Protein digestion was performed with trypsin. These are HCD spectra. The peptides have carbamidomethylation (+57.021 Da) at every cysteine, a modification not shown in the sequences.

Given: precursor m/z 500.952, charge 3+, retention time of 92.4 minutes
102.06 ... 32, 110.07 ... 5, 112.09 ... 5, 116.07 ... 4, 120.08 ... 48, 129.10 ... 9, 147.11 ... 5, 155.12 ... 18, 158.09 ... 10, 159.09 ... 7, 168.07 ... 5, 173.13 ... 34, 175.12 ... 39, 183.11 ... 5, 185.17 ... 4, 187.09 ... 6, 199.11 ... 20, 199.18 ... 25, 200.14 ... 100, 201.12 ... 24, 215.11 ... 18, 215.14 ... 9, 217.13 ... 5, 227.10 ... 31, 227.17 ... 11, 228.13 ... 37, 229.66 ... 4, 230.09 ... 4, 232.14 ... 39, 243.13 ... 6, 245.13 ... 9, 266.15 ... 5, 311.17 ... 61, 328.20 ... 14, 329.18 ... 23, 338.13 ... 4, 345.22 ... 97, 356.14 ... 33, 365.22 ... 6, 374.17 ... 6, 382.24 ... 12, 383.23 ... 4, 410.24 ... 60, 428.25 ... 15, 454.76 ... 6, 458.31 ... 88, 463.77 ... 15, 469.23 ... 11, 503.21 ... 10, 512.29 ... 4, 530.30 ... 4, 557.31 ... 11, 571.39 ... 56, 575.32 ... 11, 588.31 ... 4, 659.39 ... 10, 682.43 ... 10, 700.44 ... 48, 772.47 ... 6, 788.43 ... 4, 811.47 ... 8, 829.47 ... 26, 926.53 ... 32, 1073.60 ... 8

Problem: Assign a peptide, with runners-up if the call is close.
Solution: [Carbamyl]-GLTIFPEELIIGR, 99%

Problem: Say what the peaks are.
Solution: 102.06 immonium E | 112.09 immonium R-NH3 | 120.08 immonium F | 158.09 y1-NH3 | 175.12 y1 | 199.11 PE-CO internal | 199.18 LI-CO internal | 215.11 y2-NH3 | 215.14 LT internal | 217.13 FP-CO internal | 227.10 PE internal | 227.17 LI internal | 229.66 y4++ | 232.14 y2 | 243.13 EL internal | 245.13 FP internal | 328.20 y3-NH3 | 338.13 PEE-H2O internal | 345.22 y3 | 356.14 PEE internal | 374.17 FPE internal | 410.24 b4-H2O | 428.25 b4 | 454.76 y8-H2O++ | 458.31 y4 | 463.77 y8++ | 469.23 PEEL internal | 503.21 FPEE internal | 557.31 b5-H2O | 571.39 y5 | 575.32 b5 | 682.43 y6-H2O | 700.44 y6 | 811.47 y7-H2O | 829.47 y7 | 926.53 y8 | 1073.60 y9

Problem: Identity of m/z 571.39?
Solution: At m/z 571.39: y5, corresponding to the last 5 residues (LIIGR), charge 1+.

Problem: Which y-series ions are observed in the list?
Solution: y1, y2, y3, y4, y5, y6, y7, y8 and y9.